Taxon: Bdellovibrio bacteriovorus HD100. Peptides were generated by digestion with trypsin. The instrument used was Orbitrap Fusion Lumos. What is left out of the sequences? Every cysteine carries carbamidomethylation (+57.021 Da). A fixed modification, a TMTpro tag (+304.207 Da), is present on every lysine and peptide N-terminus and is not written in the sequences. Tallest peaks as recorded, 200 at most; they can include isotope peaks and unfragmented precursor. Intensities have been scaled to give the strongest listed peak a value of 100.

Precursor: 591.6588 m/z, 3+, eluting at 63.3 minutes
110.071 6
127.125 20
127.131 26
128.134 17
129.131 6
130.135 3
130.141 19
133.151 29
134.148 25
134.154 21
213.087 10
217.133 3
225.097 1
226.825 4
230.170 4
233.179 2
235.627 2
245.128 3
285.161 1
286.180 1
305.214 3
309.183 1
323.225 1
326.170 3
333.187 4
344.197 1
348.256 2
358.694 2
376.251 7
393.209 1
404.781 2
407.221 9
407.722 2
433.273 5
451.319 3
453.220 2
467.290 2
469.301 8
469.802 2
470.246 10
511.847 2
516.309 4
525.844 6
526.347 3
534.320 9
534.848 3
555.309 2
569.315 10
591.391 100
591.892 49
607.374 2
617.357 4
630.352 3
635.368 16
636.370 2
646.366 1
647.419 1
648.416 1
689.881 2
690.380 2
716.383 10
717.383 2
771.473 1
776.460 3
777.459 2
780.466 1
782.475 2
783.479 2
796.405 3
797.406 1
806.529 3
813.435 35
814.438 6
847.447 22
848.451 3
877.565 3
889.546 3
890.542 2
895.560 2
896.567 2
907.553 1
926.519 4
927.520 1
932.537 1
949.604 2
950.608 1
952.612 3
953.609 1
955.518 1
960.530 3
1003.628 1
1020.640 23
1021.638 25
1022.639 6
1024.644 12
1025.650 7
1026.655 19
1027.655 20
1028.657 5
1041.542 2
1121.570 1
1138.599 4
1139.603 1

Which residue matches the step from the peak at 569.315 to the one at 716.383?
The step is 147.068; phenylalanine (F) has residue mass 147.068 and matches it.

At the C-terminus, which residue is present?
Arginine (R).

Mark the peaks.
333.187 (y(3) +SAR); 470.246 (y(4) +H); 235.627 (y(4) 2+); 569.315 (y(5) +V); 285.161 (y(5) 2+); 716.383 (y(6) +F); 358.694 (y(6) 2+); 813.435 (y(7) +P); 407.221 (y(7) 2+); 926.519 (y(8) +L); 1041.542 (y(9) +D); 1138.599 (y(10) +P); 376.251 (b(1) +A); 433.273 (b(2) +G); 534.320 (b(3) +T); 635.368 (b(4) +T); 847.447 (b(6) +PD); 960.530 (b(7) +L); 453.220 (y(4)-NH3); 796.405 (y(7)-NH3); 1121.570 (y(10)-NH3); 516.309 (b(3)-H2O); 617.357 (b(4)-H2O); 348.256 (a(1)); 607.374 (a(4)); 932.537 (a(7)); 213.087 (int(PD)); 217.133 (int(PF-CO)); 225.097 (int(HS)); 245.128 (int(PF)); 326.170 (int(PDL)); 344.197 (int(PFV)); 110.071 (immonium H); 305.214 (tag ion); 127.125 (reporter); 127.131 (reporter); 128.134 (reporter); 129.131 (reporter); 130.135 (reporter); 130.141 (reporter); 133.151 (reporter); 134.148 (reporter); 134.154 (reporter); 407.722 (y(7) 2+ isotope); 636.370 (b(4) isotope); 717.383 (y(6) isotope); 797.406 (y(7)-NH3 isotope); 814.438 (y(7) isotope); 848.451 (b(6) isotope); 927.520 (y(8) isotope); 1139.603 (y(10) isotope)

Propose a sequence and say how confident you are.
AGTTPDLPFVHSAR
Reliability: confident

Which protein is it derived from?
FHA domain-containing protein (Bd0472, Q6MQJ4), residues 291 to 304.

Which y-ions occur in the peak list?
y3, y4, y5, y6, y7, y8, y9 and y10.

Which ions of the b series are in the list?
b1, b2, b3, b4, b6 and b7.

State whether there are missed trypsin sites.
Missed sites: 0.